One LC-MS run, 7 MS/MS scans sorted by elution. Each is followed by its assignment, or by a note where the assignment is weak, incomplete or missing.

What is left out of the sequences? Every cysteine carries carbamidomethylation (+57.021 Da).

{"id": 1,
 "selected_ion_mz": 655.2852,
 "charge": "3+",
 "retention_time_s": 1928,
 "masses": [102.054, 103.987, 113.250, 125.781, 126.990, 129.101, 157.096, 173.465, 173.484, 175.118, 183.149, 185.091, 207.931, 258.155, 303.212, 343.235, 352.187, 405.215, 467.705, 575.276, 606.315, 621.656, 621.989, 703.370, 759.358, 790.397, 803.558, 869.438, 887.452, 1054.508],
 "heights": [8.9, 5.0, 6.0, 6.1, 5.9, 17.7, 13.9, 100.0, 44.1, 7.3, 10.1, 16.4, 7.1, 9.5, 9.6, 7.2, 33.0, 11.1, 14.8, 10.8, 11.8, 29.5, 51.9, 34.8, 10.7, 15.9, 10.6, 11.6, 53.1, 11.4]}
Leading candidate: TS[Phospho]SKESS[Phospho]PIPSPTSDRK, 25% / TSS[Phospho]KESS[Phospho]PIPSPTSDRK, 15% / TSSKES[Phospho]S[Phospho]PIPSPTSDRK, 15% / TS[Phospho]S[Phospho]KESSPIPSPTSDRK, 10%
Identified fragments (best match):
mz,ion
887.45,y8
703.37,y6
352.19,y6++
129.10,y1-H2O
790.40,y7
606.32,y5
869.44,y8-H2O
303.21,y2
102.05,E immonium

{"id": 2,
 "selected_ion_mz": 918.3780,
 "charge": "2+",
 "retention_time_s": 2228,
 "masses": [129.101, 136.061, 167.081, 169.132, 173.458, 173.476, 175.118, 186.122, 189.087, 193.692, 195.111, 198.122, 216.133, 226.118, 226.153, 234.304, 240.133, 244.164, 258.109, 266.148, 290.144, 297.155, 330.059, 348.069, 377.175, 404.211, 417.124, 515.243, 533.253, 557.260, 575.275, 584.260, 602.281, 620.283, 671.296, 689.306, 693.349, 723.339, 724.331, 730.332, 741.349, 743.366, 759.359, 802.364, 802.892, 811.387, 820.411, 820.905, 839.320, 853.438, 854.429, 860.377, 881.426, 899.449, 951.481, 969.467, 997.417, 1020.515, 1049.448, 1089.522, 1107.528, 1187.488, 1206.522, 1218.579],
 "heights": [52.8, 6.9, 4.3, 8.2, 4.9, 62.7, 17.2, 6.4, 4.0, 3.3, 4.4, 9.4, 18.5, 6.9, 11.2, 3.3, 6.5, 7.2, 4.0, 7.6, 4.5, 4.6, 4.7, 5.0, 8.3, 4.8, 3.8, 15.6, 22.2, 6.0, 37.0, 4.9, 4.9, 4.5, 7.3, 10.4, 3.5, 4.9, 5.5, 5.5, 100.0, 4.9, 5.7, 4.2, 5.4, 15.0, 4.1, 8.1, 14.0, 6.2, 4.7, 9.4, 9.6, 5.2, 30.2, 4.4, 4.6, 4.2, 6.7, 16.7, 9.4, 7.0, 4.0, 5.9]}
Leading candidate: TSSKESS[Phospho]PIPS[Phospho]PTSDR, 85% / TSSKES[Phospho]SPIPS[Phospho]PTSDR, 10%
Bonds covered: 10 of 15 | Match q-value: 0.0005 | Species: Homo sapiens
Identified fragments (best match):
mz,ion
741.35,y7-H3PO4
575.28,y5
951.48,y9-H3PO4
533.25,b5
216.13,int. SK
175.12,y1
515.24,b5-H2O
839.32,y7
689.31,b7-H3PO4
198.12,int. SK-H2O
377.18,y3
1049.45,y9
557.26,y5-H2O
899.45,b9-H3PO4
602.28,b6-H2O
404.21,b4
854.43,y8-H3PO4
997.42,b9
290.14,y2
620.28,b6
189.09,b2
258.11,b3-H2O

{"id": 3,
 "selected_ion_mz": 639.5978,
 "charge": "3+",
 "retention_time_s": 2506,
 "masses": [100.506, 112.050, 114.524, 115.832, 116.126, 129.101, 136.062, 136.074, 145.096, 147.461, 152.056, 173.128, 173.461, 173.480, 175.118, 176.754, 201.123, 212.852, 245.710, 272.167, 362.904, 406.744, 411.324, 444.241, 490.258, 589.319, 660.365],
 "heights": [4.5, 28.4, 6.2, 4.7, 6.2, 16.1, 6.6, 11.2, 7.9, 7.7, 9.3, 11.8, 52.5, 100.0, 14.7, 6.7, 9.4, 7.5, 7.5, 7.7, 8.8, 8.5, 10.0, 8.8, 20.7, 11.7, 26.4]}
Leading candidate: TAKDS[Phospho]DDDDDVAVTVDR, 60% / T[Phospho]AKDSDDDDDVAVTVDR, 30%
Species: Homo sapiens
Identified fragments (best match):
mz,ion
660.37,y6
490.26,y4
175.12,y1
589.32,y5
145.10,a2

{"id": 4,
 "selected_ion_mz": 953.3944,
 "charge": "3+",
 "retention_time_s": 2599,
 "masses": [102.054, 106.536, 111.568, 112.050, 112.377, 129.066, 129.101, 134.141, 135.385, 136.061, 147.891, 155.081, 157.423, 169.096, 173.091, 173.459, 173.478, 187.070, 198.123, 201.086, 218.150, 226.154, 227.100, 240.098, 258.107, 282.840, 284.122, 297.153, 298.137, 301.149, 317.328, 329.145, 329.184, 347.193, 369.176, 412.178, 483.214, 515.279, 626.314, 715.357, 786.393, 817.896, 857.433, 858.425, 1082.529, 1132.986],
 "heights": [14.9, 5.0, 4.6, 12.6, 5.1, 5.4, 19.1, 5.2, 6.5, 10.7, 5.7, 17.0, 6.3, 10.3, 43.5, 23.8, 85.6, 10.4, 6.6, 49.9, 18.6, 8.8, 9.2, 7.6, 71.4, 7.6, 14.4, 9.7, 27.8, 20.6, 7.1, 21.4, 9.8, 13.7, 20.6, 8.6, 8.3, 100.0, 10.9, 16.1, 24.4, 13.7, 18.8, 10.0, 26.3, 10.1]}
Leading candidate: AEGAATEEEGT[Phospho]PKES[Phospho]EPQAAAEPAEAK, 65% / AEGAAT[Phospho]EEEGTPKES[Phospho]EPQAAAEPAEAK, 25%
Species: Homo sapiens
Identified fragments (best match):
mz,ion
515.28,y5
258.11,b3
201.09,b2
173.09,a2
298.14,int. AEP
1082.53,y11
786.39,y8
329.15,b4
301.15,a4
369.18,int. AAEP
129.10,y1-H2O
857.43,y9
218.15,y2
715.36,y7
102.05,E immonium
817.90,y16-H3PO4++
347.19,y3
626.31,y6-H2O
187.07,int. EG
169.10,int. PA
329.18,y3-H2O
297.15,int. PQA
227.10,int. EP
226.15,int. PK
483.21,b6-H2O
240.10,b3-H2O
129.07,int. GA

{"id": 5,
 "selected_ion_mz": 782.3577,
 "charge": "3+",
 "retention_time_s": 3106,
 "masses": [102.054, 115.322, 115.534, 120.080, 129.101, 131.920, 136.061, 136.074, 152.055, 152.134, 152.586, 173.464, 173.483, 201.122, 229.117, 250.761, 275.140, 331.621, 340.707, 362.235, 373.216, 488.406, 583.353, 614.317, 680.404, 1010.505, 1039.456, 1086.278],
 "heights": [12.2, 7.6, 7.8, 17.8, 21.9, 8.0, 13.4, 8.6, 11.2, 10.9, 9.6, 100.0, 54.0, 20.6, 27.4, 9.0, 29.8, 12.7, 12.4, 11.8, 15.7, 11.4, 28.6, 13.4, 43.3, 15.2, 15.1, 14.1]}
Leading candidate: VEMPRQNS[Phospho]DPTSENPPLPTR, 85%
Bonds covered: 4 of 19 | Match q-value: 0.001 | Species: Homo sapiens
Identified fragments:
mz,ion
680.40,y6
583.35,y5
229.12,b2
201.12,a2
373.22,y3
1039.46,b9-H3PO4
340.71,y6++
102.05,E immonium

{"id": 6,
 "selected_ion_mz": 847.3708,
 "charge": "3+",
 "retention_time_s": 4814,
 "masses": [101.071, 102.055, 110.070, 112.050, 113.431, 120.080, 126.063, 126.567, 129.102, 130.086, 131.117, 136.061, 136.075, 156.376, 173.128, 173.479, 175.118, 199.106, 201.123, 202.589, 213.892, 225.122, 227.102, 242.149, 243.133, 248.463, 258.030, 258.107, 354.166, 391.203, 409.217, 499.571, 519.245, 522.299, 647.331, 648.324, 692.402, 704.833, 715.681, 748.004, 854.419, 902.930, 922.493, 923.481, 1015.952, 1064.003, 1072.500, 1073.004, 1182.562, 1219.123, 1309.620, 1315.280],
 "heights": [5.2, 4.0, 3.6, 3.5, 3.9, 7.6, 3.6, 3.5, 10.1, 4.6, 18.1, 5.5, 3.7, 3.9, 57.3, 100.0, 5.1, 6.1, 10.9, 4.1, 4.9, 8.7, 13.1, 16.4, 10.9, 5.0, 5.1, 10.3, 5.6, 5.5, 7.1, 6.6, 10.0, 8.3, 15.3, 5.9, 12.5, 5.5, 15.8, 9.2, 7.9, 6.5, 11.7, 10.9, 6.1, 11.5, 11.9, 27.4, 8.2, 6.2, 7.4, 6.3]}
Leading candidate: S[Phospho]LPELDRDKS[Phospho]DSDTEGLLFSR, 35% / S[Phospho]LPELDRDKSDS[Phospho]DTEGLLFSR, 30% / SLPELDRDKS[Phospho]DS[Phospho]DTEGLLFSR, 20%
Species: Homo sapiens
Identified fragments (best match):
mz,ion
692.40,y6
922.49,y8
522.30,y4
854.42,y15-H3PO4++
120.08,F immonium
409.22,y3
391.20,y3-H2O
175.12,y1
102.06,E immonium

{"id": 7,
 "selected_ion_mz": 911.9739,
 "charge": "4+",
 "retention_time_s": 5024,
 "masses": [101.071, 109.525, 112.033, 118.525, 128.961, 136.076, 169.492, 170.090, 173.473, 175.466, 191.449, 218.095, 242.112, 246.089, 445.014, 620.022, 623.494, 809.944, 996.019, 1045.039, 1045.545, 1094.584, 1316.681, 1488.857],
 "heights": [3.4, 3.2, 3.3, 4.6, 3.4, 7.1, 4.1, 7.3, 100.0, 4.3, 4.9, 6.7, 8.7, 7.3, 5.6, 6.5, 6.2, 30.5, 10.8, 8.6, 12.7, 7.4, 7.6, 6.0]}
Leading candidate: NMITGTAPLDGCILVVAANDGPMPQTREHLLLAR, 60%
Identified fragments:
mz,ion
809.94,y14++
1045.55,y19++ iso1
1045.04,y19++
1094.58,y20++
246.09,b2
218.10,a2
101.07,Q immonium

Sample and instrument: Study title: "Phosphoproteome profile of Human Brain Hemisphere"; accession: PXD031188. This one is from Homo sapiens. Tissue lysis with protease/phosphatase inhibitors, DTT/iodoacetamide, trypsin digestion, desalting, TiO2 phosphopeptide enrichment; label-free LC-MS/MS on Orbitrap Fusion, MaxQuant analysis. Sample conditions: material: brain, frontal cortex; hemisphere: left; extract: TiO2 phosphopeptide enrichment. Digested with trypsin. Instrument and fragmentation method: Orbitrap Fusion, HCD.